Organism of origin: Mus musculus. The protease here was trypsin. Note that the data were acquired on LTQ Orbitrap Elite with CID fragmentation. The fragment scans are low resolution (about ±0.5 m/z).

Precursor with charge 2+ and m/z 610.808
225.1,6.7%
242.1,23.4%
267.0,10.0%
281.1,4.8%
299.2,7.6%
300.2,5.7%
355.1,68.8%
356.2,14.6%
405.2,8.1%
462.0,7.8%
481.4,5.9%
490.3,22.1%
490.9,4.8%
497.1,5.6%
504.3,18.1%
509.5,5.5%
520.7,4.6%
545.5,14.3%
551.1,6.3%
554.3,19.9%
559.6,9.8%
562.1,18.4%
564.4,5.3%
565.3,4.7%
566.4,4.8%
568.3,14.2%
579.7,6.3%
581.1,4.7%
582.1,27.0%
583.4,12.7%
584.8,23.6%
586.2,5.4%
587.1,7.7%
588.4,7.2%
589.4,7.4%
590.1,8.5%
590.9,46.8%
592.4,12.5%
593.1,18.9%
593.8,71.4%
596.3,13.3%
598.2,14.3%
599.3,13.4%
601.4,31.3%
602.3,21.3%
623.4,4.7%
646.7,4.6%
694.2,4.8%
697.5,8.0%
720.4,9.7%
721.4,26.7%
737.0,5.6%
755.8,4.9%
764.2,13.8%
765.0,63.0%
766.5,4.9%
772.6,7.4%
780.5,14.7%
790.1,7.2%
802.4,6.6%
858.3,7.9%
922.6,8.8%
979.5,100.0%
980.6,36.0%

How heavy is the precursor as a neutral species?
A neutral mass of 1219.601 Da follows from (m/z − 1.00728) × 2.

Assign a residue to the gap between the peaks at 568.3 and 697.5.
Subtraction gives 129.2, which matches the residue mass of glutamate (E) (129.0).

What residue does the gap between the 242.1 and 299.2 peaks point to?
With a residue mass of 57.0, glycine (G) matches the gap of 57.1.

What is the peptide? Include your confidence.
LQGPQEYMVR
Match confidence: 99%

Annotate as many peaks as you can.
b2-17 = 225.1, b2 = 242.1, b3-18 = 281.1, b3 = 299.2, y3 = 405.2, y8(2+) = 490.3, y9(2+) = 554.3, y4 = 568.3, p-18(2+) = 601.4, y5 = 697.5, y7 = 922.6, y8 = 979.5, y8 M+1 = 980.6

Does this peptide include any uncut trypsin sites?
No site was missed.

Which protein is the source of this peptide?
Cartilage intermediate layer protein 2 (Cilp2, D3Z7H8), residues 951 to 960.